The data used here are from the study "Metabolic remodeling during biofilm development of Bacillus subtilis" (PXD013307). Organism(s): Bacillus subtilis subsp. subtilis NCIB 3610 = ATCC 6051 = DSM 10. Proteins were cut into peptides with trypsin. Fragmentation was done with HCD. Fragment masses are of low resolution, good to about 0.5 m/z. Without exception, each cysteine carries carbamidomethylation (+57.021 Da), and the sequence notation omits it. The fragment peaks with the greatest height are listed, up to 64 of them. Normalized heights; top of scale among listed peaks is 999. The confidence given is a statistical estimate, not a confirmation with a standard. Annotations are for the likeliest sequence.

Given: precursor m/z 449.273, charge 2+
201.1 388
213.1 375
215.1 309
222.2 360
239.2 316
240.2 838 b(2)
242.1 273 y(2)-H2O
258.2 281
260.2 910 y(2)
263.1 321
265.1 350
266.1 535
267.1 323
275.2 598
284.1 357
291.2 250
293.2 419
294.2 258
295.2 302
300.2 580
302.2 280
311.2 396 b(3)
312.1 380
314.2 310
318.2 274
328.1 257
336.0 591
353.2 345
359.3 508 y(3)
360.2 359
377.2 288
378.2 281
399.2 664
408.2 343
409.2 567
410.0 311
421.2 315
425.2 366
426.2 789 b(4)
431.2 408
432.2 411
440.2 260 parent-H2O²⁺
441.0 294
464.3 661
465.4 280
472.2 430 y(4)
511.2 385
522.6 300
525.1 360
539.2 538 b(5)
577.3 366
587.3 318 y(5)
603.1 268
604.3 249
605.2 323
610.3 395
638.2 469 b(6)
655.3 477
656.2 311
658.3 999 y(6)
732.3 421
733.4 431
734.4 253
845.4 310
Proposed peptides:
  [Gln->pyro-Glu]-QKADIVIK: 99%
Monoisotopic mass: 896.5331 Da
Explained intensity: 26%
Cleavages seen: 5 of 7
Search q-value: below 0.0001
Precursor neutral mass: 896.531 Da
Residues whose order the peaks leave open: Q1-K2, I7-K8